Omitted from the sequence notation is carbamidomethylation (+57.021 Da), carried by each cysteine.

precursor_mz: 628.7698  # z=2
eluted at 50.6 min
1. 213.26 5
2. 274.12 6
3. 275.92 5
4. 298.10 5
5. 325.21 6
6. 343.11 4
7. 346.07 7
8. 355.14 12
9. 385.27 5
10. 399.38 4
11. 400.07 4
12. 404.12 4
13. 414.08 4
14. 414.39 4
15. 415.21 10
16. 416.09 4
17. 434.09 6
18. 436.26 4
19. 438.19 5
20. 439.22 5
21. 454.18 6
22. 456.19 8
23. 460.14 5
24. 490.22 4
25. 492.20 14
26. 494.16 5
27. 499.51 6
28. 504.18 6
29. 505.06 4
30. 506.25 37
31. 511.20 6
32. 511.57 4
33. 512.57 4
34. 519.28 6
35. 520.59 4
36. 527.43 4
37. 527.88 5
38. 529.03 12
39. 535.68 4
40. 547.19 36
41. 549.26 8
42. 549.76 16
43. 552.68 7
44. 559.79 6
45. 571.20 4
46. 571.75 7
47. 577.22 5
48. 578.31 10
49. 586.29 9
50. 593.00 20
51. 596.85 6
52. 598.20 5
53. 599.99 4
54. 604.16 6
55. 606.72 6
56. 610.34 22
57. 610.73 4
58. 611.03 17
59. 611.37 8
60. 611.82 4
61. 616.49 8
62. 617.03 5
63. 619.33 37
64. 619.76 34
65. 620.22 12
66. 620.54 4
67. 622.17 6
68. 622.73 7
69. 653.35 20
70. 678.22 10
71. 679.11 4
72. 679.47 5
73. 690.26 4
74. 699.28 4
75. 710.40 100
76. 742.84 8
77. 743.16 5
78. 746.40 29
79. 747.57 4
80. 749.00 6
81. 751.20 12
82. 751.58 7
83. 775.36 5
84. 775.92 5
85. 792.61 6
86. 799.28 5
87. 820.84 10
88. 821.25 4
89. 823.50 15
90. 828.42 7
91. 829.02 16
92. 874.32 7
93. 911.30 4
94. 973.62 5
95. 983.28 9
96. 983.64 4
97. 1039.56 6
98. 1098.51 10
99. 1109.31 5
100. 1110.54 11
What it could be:
  SADCLGFCQAK [99%]
Elemental formula: C51H81N15O18S2 | Explained intensity: 36% | Cleavages seen: 9 of 10 | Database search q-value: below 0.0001 | From protein: CRC domain-containing protein (AB1Y20_016697, A0AB34IDJ9) | Species: Prymnesium parvum | Precursor neutral mass: 1255.525 Da | Stretches of unproven order: S1-A2
Ion assignments: 506.25 [y4], 653.35 [y5], 710.40 [y6], 823.50 [y7], 492.20 [y8++], 1098.51 [y9], 549.76 [y9++], 274.12 [b3], 434.09 [b4], 547.19 [b5], 911.30 [b8], 1039.56 [b9], 1110.54 [b10], 586.29 [b6-H2O], 519.28 [a5], 619.33 [parent-H2O++]

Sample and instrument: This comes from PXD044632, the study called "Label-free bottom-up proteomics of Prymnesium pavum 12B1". The sample was sourced from Prymnesium parvum. Conditions of this sample: strain: 12B1; material: lyophilized cell pellet; extract: tryptic peptides (urea/SDS lysate). Digestion: trypsin. These are CID spectra acquired on Orbitrap Fusion. Fragment m/z values are accurate only to about 0.5.